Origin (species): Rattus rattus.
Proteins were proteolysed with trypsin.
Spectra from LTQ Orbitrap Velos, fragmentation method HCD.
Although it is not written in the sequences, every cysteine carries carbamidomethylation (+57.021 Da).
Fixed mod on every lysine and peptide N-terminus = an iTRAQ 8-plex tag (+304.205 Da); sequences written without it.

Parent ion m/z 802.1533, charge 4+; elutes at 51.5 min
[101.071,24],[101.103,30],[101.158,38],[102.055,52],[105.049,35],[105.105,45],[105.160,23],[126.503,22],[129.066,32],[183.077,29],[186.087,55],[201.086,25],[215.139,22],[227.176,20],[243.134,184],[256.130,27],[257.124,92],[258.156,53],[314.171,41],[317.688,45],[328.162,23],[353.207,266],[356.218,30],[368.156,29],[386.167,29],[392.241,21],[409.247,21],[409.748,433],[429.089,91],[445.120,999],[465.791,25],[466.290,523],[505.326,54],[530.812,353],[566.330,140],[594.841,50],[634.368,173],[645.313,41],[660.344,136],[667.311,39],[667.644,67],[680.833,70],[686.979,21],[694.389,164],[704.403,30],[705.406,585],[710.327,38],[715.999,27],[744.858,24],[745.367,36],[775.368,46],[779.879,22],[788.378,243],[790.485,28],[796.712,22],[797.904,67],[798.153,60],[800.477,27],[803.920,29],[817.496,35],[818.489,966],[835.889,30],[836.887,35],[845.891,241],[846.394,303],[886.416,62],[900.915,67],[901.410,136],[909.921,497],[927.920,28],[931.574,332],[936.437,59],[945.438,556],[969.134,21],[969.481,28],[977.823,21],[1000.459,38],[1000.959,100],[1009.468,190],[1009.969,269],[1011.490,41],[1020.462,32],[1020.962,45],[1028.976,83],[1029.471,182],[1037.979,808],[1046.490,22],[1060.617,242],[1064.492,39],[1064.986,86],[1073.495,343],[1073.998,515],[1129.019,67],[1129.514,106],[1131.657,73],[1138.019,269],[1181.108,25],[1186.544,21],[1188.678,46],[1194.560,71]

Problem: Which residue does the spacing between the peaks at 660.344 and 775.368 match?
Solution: The step is 115.024; aspartate (D) has residue mass 115.027 and matches it.

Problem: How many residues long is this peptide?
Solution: Its length is 27 residues.

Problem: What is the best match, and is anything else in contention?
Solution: SIEALLEAGQAQDSQASRAEADQQQTR (0.99)

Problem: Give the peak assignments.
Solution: b5 = 818.489, y19++ = 1037.979, b4 = 705.406, y17++ = 945.438, y20++ 13C = 1073.998, y16++ = 909.921, y20++ = 1073.495, b6 = 931.574, y15++ 13C = 846.394, y18++ 13C = 1009.969, y21++ = 1138.019, y14++ = 788.378, b7 = 1060.617, y15++ = 845.891, y18++ = 1009.468, internal IE = 243.134, y9-NH3 = 1029.471, b3 = 634.368, y5 = 660.344, y16-NH3++ = 901.410, y21-NH3++ = 1129.514, y18-NH3++ = 1000.959, internal QQ = 257.124, y20-NH3++ = 1064.986, y19-H2O++ = 1028.976, b8 = 1131.657, y22++ = 1194.560, y12++ = 680.833, y16-H2O++ = 900.915, parent-NH3++++ = 797.904, y21-H2O++ = 1129.019, parent-NH3++++ 13C = 798.153, y17-H2O++ = 936.437, internal GQ = 186.087, b2 = 505.326, y2-H2O = 258.156, Imm-E = 102.055, y6 = 775.368, b9 = 1188.678, y11++ = 645.313, internal IEA = 314.171, y20-H2O++ = 1064.492, y18-H2O++ = 1000.459, y13++ 13C = 745.367, y15-H2O++ = 836.887, internal AG = 129.066, internal LLE = 356.218, internal EAGQ = 386.167, internal EA-H2O = 183.077, b5-H2O = 800.477, y20+++ = 715.999, internal EA = 201.086, y13++ = 744.858, Imm-Q = 101.071, internal QAQ = 328.162, internal IE-CO = 215.139, y22+++ = 796.712, y9 = 1046.490, b1 = 392.241, internal LL = 227.176

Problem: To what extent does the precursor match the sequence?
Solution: The calculated m/z is 802.1551, so the error is -2.3 ppm.

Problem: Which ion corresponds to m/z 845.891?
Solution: m/z 845.891 is assigned as y15++, that is, the last 15 residues (DSQASRAEADQQQTR), charge 2+.

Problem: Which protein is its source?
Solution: Ribosome-binding protein 1 (Rrbp1, F1M853, Rattus norvegicus), residues 1009 to 1035.

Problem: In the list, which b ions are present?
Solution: b1, b2, b3, b4, b5, b6, b7, b8 and b9.